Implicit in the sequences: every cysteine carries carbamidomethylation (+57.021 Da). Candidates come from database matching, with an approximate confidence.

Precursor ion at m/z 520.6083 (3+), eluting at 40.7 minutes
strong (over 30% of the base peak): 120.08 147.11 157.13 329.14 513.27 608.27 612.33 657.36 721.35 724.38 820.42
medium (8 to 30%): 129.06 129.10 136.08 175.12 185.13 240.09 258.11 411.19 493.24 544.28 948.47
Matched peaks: 129.10 [y1-H2O], 147.11 [y1], 157.13 [a2], 185.13 [b2], 329.14 [internal QEA], 493.24 [y4], 513.27 [b5], 608.27 [y5], 612.33 [b6], 657.36 [y6-CH4SO], 721.35 [y6], 820.42 [y7], 948.47 [y8]
Assignment: ALQEAVQVLDM[+15.9949]AQK
Confidence in the match: almost certain
Mods: oxidation on M11
Formula: C66H114N18O23S
Calculated mass: 1558.8025 Da
Precursor error: +0.4 ppm
Share of listed intensity explained: 71%
Backbone bonds with an ion: 8 of 13
Protein match: Mediator of RNA polymerase II transcription subunit 17 (mdt-17, Q9NAL4)
Protein's organism: Caenorhabditis elegans

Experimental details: Sample from Caenorhabditis elegans. The sample: material: embryos; treatment: heat stress (26 °C); extract: GFP-Trap immunoprecipitation. The protease used was trypsin. Instrument: Orbitrap Exploris 480, HCD.